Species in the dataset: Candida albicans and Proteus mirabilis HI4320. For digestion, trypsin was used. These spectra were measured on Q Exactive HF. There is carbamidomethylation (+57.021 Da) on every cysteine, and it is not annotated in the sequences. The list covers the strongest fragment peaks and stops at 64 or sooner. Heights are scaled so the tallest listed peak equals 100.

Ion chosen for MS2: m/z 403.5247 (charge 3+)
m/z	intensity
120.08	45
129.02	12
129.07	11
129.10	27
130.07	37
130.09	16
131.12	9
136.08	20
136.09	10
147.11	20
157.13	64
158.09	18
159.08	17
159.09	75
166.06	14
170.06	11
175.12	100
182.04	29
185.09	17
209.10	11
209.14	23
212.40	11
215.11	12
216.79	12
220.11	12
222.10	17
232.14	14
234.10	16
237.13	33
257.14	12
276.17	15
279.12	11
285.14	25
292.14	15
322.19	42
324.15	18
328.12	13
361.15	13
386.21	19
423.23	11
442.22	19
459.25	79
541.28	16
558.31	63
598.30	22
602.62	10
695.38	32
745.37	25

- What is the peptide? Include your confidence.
  1) PDDWHVHFR (confident)

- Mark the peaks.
  175.12 -> y1, 322.19 -> y2, 459.25 -> y3, 558.31 -> y4, 695.38 -> y5, 328.12 -> b3, 158.09 -> y1-NH3, 442.22 -> y3-NH3, 541.28 -> y4-NH3, 185.09 -> a2, 209.14 -> internal-HV-CO, 237.13 -> internal-HV, 257.14 -> internal-HF-CO, 285.14 -> internal-HF, 324.15 -> internal-WH, 120.08 -> immonium F, 159.09 -> immonium W